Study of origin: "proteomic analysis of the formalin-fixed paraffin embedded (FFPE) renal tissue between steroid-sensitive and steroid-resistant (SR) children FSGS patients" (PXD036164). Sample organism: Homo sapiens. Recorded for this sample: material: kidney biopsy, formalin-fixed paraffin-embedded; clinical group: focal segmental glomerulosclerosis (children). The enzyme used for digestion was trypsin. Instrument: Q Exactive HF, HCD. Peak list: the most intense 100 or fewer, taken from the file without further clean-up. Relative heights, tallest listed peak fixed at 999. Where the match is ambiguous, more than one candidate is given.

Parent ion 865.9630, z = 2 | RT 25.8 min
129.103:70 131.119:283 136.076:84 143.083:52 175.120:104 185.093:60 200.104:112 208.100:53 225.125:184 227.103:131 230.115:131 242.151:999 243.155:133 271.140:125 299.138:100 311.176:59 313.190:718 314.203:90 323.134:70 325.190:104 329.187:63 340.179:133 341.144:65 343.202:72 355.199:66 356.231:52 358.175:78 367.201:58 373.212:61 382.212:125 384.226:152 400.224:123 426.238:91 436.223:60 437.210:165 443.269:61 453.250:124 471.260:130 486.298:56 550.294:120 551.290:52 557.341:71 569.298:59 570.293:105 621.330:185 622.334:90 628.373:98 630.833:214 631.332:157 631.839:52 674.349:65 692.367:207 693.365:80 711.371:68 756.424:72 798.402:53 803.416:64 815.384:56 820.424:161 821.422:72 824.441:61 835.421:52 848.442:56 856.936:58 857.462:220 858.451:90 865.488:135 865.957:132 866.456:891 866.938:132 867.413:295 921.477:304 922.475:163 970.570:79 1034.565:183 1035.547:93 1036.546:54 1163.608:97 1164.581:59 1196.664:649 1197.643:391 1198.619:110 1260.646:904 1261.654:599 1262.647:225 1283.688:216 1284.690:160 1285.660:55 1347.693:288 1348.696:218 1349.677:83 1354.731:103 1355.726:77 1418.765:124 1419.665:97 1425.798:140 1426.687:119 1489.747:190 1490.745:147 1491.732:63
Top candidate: LQAASPELTQAAIM[Oxidation]E[Methyl]K [65%] / LQAASPELTQAAIM[Oxidation]EK[Methyl] [20%]
Ions assigned for the leading candidate:
129.103,y1-H2O
143.083,AA internal
185.093,SP internal
200.104,QA internal
225.125,b2-NH3
227.103,PE internal
230.115,TQ internal
242.151,b2
243.155,b2 iso1
271.140,QAA internal
313.190,b3
325.190,LTQ-H2O internal
343.202,LTQ internal
356.231,a4
358.175,QAAS internal
367.201,b4-NH3
373.212,y3-CH4SO
384.226,b4
437.210,y3
453.250,b5-H2O
471.260,b5
486.298,y4-CH4SO
550.294,y4
551.290,b6-NH3
569.298,PELTQ internal
621.330,y5
622.334,y5 iso1
628.373,y6-CH4SO
630.833,y11^2
631.332,y11^2 iso1
631.839,y11^2 iso2
674.349,y12^2
692.367,y6
693.365,y6 iso1
820.424,y7
821.422,y7 iso1
865.957,prec^2
921.477,y8
922.475,y8 iso1
1034.565,y9
1163.608,y10
1164.581,b12-NH3
1196.664,y11-CH4SO
1260.646,y11
1261.654,y11 iso1
1262.647,y11 iso2
1283.688,y12-CH4SO
1284.690,y12-CH4SO iso1
1347.693,y12
1348.696,y12 iso1
1354.731,y13-CH4SO
1355.726,y13-CH4SO iso1
1489.747,y14
1490.745,y14 iso1